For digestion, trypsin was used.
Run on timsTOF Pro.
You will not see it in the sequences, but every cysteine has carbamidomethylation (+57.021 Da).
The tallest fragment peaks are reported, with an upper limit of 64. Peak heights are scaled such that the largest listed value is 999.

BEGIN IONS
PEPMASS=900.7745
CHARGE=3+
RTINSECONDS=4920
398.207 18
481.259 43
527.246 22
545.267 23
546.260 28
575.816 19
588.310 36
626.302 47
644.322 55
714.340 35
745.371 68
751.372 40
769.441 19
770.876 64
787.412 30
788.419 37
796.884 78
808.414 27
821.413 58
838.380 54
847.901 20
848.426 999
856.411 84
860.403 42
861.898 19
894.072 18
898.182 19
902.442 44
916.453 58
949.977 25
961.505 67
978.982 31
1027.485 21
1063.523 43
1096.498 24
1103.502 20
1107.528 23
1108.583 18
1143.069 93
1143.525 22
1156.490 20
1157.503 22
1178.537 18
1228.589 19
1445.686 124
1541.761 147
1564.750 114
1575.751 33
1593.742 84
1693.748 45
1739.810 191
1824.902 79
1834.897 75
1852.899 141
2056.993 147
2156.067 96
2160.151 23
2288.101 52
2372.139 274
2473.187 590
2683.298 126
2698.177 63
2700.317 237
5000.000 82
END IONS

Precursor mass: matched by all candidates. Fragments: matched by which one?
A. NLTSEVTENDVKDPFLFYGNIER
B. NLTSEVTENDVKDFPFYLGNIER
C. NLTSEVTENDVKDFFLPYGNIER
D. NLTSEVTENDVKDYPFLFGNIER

C

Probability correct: 99%
Fragment matches: 848.426: y7; 2473.187: y21; 2372.139: y20; 2700.317: precursor; 1739.810: b15; 2056.993: y17; 1852.899: b16; 1445.686: b13; 2156.067: y18; 1143.069: y19^2; 856.411: b8-H2O; 1824.902: a16; 796.884: b14^2; 1834.897: b16-H2O; 745.371: b7; 961.505: y8; 644.322: b6; 481.259: y8^2; 751.372: y6; 588.310: y5; 714.340: b13-H2O^2; 527.246: b5-H2O; 861.898: b15-NH3^2; 1228.589: y21-NH3^2; 398.207: b4-H2O; 1108.583: y9